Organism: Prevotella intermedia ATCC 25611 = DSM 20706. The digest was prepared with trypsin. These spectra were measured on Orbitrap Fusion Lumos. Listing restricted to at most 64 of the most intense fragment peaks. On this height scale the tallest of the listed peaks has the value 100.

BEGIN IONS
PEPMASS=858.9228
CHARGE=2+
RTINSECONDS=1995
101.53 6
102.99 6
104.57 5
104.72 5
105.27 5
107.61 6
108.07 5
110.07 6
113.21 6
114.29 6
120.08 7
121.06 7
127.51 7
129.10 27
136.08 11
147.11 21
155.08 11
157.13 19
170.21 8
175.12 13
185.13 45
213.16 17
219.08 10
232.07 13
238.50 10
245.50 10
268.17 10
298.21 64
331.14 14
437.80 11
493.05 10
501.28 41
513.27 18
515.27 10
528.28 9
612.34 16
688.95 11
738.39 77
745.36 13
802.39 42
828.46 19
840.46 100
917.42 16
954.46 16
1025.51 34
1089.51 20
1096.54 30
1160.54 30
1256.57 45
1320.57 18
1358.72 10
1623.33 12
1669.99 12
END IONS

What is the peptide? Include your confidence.
AILVC[Carbamidomethyl]AATDGPM[Oxidation]PQTR
Est. probability: 0.90
Not ruled out: AILVC[Carbamidomethyl]AATDGP[Oxidation]MPQTR [0.05]
The peaks do not settle the modification site.

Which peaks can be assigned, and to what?
m/z 738.39: y7-CH4SO
m/z 298.21: b3
m/z 185.13: b2
m/z 1256.57: y12-CH4SO
m/z 802.39: y7
m/z 501.28: y4
m/z 1025.51: y10-CH4SO
m/z 1160.54: y11
m/z 1096.54: y11-CH4SO
m/z 1089.51: y10
m/z 157.13: a2
m/z 1320.57: y12
m/z 917.42: y8
m/z 954.46: b10-H2O
m/z 331.14: internal-VC[Carbamidomethyl]A
m/z 175.12: y1
m/z 745.36: y6

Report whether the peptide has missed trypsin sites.
No missed cleavages.

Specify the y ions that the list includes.
y1, y4, y6, y7, y8, y10, y11 and y12.

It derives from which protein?
Elongation factor Tu (tuf, A0A2G9IHV0), residues 104 to 119.